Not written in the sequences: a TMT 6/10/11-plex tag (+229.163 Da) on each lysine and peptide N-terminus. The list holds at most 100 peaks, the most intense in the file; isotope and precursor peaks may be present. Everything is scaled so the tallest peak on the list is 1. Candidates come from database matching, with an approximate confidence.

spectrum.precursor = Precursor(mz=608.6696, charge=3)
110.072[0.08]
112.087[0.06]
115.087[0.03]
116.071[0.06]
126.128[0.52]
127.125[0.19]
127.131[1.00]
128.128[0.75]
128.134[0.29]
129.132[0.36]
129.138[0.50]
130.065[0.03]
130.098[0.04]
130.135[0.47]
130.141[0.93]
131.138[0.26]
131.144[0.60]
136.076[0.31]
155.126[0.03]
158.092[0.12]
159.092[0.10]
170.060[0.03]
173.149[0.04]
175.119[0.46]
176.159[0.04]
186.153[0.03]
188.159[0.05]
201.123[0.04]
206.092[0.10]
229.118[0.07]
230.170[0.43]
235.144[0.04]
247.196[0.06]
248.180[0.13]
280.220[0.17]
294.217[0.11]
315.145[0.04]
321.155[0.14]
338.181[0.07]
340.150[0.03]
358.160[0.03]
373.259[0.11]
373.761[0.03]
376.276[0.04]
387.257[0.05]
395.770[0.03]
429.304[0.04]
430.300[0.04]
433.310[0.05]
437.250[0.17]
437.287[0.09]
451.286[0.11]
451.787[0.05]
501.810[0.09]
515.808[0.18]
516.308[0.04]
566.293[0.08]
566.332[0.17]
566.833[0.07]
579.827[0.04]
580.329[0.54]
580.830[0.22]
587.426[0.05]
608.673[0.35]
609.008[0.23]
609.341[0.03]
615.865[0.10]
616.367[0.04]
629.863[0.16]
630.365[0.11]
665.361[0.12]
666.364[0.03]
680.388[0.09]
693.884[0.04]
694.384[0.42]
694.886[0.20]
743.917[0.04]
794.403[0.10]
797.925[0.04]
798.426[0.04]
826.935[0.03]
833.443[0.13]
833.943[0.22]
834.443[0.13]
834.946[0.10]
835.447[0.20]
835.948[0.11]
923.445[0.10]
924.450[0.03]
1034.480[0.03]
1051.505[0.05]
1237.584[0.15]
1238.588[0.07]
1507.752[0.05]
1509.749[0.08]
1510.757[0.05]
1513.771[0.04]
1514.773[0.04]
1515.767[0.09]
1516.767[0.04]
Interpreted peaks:
175.119 → y1
338.181 → y2
437.250 → y3
566.293 → y4
665.361 → y5
794.403 → y6
923.445 → y7
1051.505 → y8
1237.584 → y9
587.426 → b1
294.217 → b1²⁺
387.257 → b2²⁺
451.286 → b3²⁺
515.808 → b4²⁺
580.329 → b5²⁺
629.863 → b6²⁺
694.384 → b7²⁺
743.917 → b8²⁺
158.092 → y1-NH3
321.155 → y2-NH3
1034.480 → y8-NH3
608.673 → prec³⁺
201.123 → int(EV-CO)
229.118 → int(EV)
315.145 → int(WQ)
340.150 → int(EEV-H2O)
358.160 → int(EEV)
112.087 → imm(R-NH3)
136.076 → imm(Y)
159.092 → imm(W)
230.170 → whole tag
126.128 → reporter
127.125 → reporter
127.131 → reporter
128.128 → reporter
128.134 → reporter
129.132 → reporter
129.138 → reporter
130.135 → reporter
130.141 → reporter
131.138 → reporter
131.144 → reporter
451.787 → b3²⁺ isotope
516.308 → b4²⁺ isotope
580.830 → b5²⁺ isotope
609.008 → prec³⁺ isotope
609.341 → prec³⁺ 2nd isotope
630.365 → b6²⁺ isotope
666.364 → y5 isotope
694.886 → b7²⁺ isotope
924.450 → y7 isotope
1238.588 → y9 isotope
Peptide call: KWQEEVEVYR
Probability: 99%
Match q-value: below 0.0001
Observed mass: 1822.987 Da
Order not shown by the fragments: none

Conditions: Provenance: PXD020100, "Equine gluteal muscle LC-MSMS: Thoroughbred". The sample was taken from Equus caballus. Snap-frozen gluteus medius lysed in RIPA with protease inhibitors, FASP trypsin digestion, TMT11 labelling, fractionation, 125 min PepMap RSLC nanoLC, Q Exactive HF-X, top-20 HCD (120k MS1, 45k MS2). The sample: strain: Thoroughbred; material: gluteus medius muscle; mixed groups: 5 RER-susceptible and 5 control horses in one TMT11 multiplex. Peptides were generated by digestion with trypsin.